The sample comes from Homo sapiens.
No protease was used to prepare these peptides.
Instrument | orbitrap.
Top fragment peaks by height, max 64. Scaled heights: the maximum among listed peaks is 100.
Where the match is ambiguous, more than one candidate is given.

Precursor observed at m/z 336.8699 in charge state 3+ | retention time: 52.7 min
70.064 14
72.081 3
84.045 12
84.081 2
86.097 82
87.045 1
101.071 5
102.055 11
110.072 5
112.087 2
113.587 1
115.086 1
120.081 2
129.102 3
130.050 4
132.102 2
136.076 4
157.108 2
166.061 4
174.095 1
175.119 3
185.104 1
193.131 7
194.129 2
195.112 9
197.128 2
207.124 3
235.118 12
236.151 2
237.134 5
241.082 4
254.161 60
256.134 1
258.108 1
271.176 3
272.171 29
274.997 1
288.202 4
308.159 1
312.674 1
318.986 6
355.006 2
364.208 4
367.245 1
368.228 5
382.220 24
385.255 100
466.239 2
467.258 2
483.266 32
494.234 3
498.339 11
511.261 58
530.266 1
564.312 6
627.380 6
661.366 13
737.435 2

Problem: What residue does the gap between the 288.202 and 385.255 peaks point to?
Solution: The residue matching the gap of 97.053 is proline (P), residue mass 97.053.

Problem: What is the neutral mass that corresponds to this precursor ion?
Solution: 1007.588 Da, calculated as (m/z − 1.00728) × 3.

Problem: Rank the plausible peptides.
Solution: RPQELPRL
Confidence in the match: 99%

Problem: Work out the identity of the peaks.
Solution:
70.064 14 immonium P
72.081 3 ?
84.045 12 immonium E-H2O
84.081 2 ?
86.097 82 immonium L/I
87.045 1 ?
101.071 5 immonium Q
102.055 11 immonium E
110.072 5 ?
112.087 2 immonium R-NH3
113.587 1 ?
115.086 1 ?
120.081 2 ?
129.102 3 ?
130.050 4 ?
132.102 2 y1
136.076 4 ?
157.108 2 ?
166.061 4 ?
174.095 1 ?
175.119 3 ?
185.104 1 ?
193.131 7 y3²⁺
194.129 2 ?
195.112 9 ?
197.128 2 ?
207.124 3 ?
235.118 12 ?
236.151 2 b2-H2O
237.134 5 b2-NH3
241.082 4 ?
254.161 60 b2
256.134 1 b4²⁺
258.108 1 int. QE
271.176 3 y2-NH3
272.171 29 ?
274.997 1 ?
288.202 4 y2
308.159 1 ?
312.674 1 b5²⁺
318.986 6 ?
355.006 2 ?
364.208 4 b3-H2O
367.245 1 y3-H2O
368.228 5 y3-NH3
382.220 24 b3
385.255 100 y3
466.239 2 ?
467.258 2 ?
483.266 32 a4
494.234 3 b4-NH3
498.339 11 y4
511.261 58 b4
530.266 1 ?
564.312 6 ?
627.380 6 y5
661.366 13 ?
737.435 2 y6-H2O

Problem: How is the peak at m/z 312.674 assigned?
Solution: The peak at m/z 312.674 belongs to b5²⁺, i.e. the first 5 residues (RPQEL), charge 2+.

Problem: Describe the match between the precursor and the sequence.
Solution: Calculated m/z: 336.8698; error: +0.3 ppm.